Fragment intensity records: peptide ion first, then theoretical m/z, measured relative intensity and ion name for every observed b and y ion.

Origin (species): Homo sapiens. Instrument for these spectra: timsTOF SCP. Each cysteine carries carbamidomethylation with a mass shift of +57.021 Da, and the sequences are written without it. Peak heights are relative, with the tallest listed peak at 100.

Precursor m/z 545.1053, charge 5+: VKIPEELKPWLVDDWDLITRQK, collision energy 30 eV
[
add_peak(431.272, 39) "y3+"
add_peak(437.261, 46) "y7++"
add_peak(530.301, 24) "y8++"
add_peak(532.320, 28) "y4+"
add_peak(587.814, 43) "y9++"
add_peak(610.856, 100) "b10++"
add_peak(645.404, 42) "y5+"
add_peak(667.398, 52) "b11++"
add_peak(696.393, 4) "b6+"
add_peak(758.488, 33) "y6+"
add_peak(873.515, 50) "y7+"
add_peak(1059.595, 22) "y8+"
]

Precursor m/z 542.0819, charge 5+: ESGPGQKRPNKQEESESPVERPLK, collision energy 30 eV
[
add_peak(357.250, 49) "y3+"
add_peak(419.761, 86) "y7++"
add_peak(420.720, 54) "b8++"
add_peak(463.277, 89) "y8++"
add_peak(513.351, 100) "y4+"
add_peak(571.314, 51) "y10++"
add_peak(642.393, 34) "y5+"
add_peak(684.331, 42) "b7+"
add_peak(741.462, 49) "y6+"
add_peak(764.386, 5) "y13++"
add_peak(828.434, 40) "y14++"
add_peak(838.515, 27) "y7+"
]

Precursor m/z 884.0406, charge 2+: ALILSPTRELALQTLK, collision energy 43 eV
[
add_peak(260.197, 49) "y2+"
add_peak(298.213, 77) "b3+"
add_peak(361.245, 100) "y3+"
add_peak(673.424, 81) "y6+"
add_peak(1278.778, 36) "b12+"
]

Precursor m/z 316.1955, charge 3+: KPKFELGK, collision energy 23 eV
[
add_peak(226.155, 40) "b2+"
add_peak(317.218, 100) "y3+"
add_peak(361.216, 60) "y6++"
add_peak(372.226, 61) "b6++"
add_peak(409.742, 51) "y7++"
add_peak(446.261, 55) "y4+"
add_peak(501.318, 10) "b4+"
add_peak(593.329, 13) "y5+"
add_peak(721.424, 41) "y6+"
]

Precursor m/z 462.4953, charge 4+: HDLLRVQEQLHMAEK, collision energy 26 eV
[
add_peak(308.150, 85) "y5++"
add_peak(318.185, 83) "b5++"
add_peak(347.193, 100) "y3+"
add_peak(431.748, 81) "b7++"
add_peak(478.233, 51) "y4+"
add_peak(493.242, 50) "y8++"
add_peak(496.270, 83) "b8++"
add_peak(560.299, 80) "b9++"
add_peak(615.292, 43) "y5+"
add_peak(616.841, 82) "b10++"
add_peak(635.362, 35) "b5+"
add_peak(685.370, 89) "b11++"
]

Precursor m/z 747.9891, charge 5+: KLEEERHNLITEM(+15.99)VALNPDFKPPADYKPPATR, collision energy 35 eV
[
add_peak(416.737, 67) "y7++"
add_peak(444.257, 44) "y4+"
add_peak(541.309, 46) "y5+"
add_peak(558.296, 43) "y10++"
add_peak(575.304, 17) "b9++"
add_peak(606.822, 100) "y11++"
add_peak(629.314, 34) "b5+"
add_peak(631.846, 53) "b10++"
add_peak(682.370, 68) "b11++"
add_peak(744.404, 54) "y13++"
add_peak(746.891, 43) "b12++"
add_peak(801.917, 62) "y14++"
add_peak(820.409, 47) "b13++"
add_peak(832.468, 41) "y7+"
add_peak(850.444, 84) "y15++"
add_peak(869.943, 29) "b14++"
add_peak(905.462, 38) "b15++"
add_peak(907.465, 42) "y16++"
add_peak(962.004, 31) "b16++"
add_peak(1018.532, 36) "y9+"
add_peak(1019.025, 58) "b17++"
add_peak(1198.599, 57) "b20++"
add_peak(1212.637, 5) "y11+"
add_peak(1262.685, 22) "b10+"
]

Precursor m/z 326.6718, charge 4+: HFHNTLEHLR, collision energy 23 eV
[
add_peak(268.622, 33) "b4++"
add_peak(277.656, 25) "y4++"
add_peak(285.135, 58) "b2+"
add_peak(288.203, 100) "y2+"
add_peak(319.146, 41) "b5++"
add_peak(334.198, 48) "y5++"
add_peak(422.194, 24) "b3+"
add_peak(425.262, 41) "y3+"
add_peak(536.236, 11) "b4+"
add_peak(554.305, 12) "y4+"
add_peak(637.284, 16) "b5+"
]